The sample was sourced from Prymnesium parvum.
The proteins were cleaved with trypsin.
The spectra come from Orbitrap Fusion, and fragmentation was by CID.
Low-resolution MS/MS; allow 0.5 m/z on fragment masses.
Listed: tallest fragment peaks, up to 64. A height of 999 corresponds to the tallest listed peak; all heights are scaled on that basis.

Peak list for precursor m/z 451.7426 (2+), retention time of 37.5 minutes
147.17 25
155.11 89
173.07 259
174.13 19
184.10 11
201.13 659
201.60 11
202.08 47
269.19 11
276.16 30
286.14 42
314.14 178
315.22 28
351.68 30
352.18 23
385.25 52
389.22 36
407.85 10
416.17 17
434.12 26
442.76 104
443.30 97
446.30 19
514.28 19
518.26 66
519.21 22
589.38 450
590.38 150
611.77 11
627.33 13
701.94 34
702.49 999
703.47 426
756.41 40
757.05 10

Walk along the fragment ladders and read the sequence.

Neutral mass 901.471 Da (precursor m/z 451.7426, 2+).

Stepping through the y ions from the C-terminus, beginning from water plus a proton (19.018):
y1 147.17: +128.15 = K/Q
y2 276.16: +128.99 = E
y3 389.22: +113.06 = L/I
y4 518.26: +129.04 = E
y5 589.38: +71.12 = A
y6 702.49: +113.11 = L/I
MH+ exceeds the last y ion by 199.99, corresponding to maybe A + E, or L/I + S, or T + V; order not shown

b series read N-terminus first; origin at a proton (1.007):
b2 201.13: +200.12 = maybe A + E, or L/I + S, or T + V; order not shown
b3 314.14: +113.01 = L/I
b4 385.25: +71.11 = A
b5 514.28: +129.03 = E
b6 627.33: +113.05 = L/I
b7 756.41: +129.08 = E
Taking water and the last b ion from MH+ leaves 128.06 = K/Q

Reading, N- to C-terminus: [200.12 Da]LAELE(K/Q) (unresolved stretches are given as masses). L = Leu or Ile.

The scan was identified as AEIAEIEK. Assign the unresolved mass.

200.12 Da is AE, whose residues add up to 200.080.
Calculated mass 901.476 Da; observed 901.471 Da.

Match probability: 99%
Ion assignments:
702.49,y6
201.13,b2
589.38,y5
703.47,y6 M+1
173.07,a2
314.14,b3
590.38,y5 M+1
442.76,precursor-H2O++
518.26,y4
385.25,b4
756.41,b7
389.22,y3
351.68,y6++
276.16,y2
147.17,y1
519.21,y4 M+1
514.28,b5
627.33,b6